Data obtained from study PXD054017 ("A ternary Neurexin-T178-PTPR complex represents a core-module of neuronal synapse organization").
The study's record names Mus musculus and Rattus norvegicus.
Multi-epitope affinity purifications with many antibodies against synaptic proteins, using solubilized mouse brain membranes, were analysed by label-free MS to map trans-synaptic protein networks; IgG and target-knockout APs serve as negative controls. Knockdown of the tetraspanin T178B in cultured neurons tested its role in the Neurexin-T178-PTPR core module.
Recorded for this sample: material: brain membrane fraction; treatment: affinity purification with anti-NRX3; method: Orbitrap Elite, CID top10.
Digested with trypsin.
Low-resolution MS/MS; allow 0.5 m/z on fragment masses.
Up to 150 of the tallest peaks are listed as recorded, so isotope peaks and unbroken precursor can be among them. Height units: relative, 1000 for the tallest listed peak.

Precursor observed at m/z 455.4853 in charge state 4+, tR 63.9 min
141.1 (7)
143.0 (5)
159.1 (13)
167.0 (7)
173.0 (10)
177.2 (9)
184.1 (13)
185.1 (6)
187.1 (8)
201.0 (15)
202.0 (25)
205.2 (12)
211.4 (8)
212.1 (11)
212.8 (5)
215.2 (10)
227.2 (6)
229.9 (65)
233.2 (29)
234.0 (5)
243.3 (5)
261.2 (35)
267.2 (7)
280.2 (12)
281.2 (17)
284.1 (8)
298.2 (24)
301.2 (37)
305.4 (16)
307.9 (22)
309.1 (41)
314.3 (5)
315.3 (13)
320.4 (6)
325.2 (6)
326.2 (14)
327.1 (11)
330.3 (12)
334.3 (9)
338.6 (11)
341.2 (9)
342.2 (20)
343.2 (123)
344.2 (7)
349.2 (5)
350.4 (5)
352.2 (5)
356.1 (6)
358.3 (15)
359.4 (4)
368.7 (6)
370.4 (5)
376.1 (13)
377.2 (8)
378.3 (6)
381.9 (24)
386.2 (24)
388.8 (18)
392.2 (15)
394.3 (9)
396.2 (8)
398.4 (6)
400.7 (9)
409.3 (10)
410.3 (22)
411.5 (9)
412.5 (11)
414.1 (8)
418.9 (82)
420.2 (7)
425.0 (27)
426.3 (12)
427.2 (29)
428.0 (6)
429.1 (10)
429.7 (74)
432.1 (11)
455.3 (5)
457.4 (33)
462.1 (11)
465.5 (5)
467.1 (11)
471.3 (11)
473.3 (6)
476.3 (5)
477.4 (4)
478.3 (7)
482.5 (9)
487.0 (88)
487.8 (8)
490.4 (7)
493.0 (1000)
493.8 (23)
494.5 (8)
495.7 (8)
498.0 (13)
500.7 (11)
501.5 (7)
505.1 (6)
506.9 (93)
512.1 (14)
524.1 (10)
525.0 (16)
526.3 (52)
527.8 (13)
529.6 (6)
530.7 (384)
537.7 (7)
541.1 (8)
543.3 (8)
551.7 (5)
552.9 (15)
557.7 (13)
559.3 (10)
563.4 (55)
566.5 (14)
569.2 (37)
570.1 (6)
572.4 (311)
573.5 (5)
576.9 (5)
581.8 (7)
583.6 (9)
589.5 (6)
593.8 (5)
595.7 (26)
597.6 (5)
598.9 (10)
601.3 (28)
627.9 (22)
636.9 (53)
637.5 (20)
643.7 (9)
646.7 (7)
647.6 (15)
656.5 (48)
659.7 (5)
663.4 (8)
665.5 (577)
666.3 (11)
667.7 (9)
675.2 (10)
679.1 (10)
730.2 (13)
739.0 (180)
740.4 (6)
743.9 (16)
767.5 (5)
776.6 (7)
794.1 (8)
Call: NDIFGEMVHLYAKPGK, 0.99
Error: -0.7 ppm
Matched intensity: 63%
Cleavages seen: 7 of 15
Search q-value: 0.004
Neutral mass: 1817.912 Da
Order taken from the database: N1-D2, V8-K13, P14-K16
Peaks accounted for: 493.0 [y13³⁺]; 665.5 [y12²⁺]; 530.7 [y14³⁺]; 572.4 [y10²⁺]; 739.0 [y13²⁺]; 343.2 [b3]; 506.9 [y9²⁺]; 487.0 [y13-H2O³⁺]; 418.9 [y11-H2O³⁺]; 229.9 [b2]; 636.9 [y11²⁺]; 301.2 [y3]